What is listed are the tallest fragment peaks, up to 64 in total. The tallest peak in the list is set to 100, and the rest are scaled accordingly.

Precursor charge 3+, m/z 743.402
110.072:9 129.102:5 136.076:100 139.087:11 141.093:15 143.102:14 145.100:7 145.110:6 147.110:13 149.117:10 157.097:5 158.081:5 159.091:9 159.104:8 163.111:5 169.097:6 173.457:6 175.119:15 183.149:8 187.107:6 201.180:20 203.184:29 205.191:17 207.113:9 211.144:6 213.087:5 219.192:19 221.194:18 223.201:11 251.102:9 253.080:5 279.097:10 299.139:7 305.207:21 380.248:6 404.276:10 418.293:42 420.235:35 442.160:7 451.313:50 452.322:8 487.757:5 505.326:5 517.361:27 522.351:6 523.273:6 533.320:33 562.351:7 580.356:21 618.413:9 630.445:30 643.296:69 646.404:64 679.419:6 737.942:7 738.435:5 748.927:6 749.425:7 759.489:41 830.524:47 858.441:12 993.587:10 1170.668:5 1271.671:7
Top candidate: (itraq8)-DLLLAYYDVDYEK(itraq8)
Match confidence: 0.99
Calculated monoisotopic mass: 2227.1874 Da | Bond coverage: 10 of 12 | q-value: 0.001 | Precursor neutral mass: 2227.184 Da
Fragment assignments:
imm. Y 136.076
int. YD-28 251.102
int. YD 279.097
whole tag 305.207
b1 420.235
int. YYD 442.160
y1 451.313
a2 505.326
b2 533.320
y2-18 562.351
y2 580.356
a3 618.413
b3 646.404
b4 759.489
b5 830.524
y4 858.441
b6 993.587
b8 1271.671

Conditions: Taxon: Sus scrofa domesticus. Conditions of this sample: run type: fraction series; strain: Duroc x Landrace x Large White crossbred; material: longissimus dorsi skeletal muscle; multiplexed diets: control (1.31% lysine), lysine deficiency (0.83% lysine), lysine rescue, pooled reference; fraction: 12. Digestion of the proteins employed trypsin. Which instrument and fragmentation? Orbitrap Fusion and HCD.